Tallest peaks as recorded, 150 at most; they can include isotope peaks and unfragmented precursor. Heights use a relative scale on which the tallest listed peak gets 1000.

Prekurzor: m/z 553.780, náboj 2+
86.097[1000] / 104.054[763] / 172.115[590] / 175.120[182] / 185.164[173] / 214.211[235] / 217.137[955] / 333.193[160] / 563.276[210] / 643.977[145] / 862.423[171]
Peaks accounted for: 175.12 = y1 +R | 333.19 = y3 +SA | 563.28 = y5 +TE | 862.42 = y8 +DAL | 217.14 = a2 | 86.10 = immonium L/I | 104.05 = immonium M
Candidates, best first: {"MLDALTESAR": "high, 90%"}
PTMs: none
Chemical formula: C45H79N13O17S
Share of listed intensity explained: 75%
Bonds covered: 4 of 9
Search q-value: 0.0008
Neutral mass: 1105.545 Da
Order taken from the database: M1-L2, D3-L5, T6-E7, S8-A9

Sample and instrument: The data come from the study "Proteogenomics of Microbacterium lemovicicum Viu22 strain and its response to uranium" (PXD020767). Organism(s): Microbacterium sp. LEw-1055. Recorded for this sample: strain: Viu22. Proteolysis was carried out with trypsin. These spectra were measured on Q Exactive HF.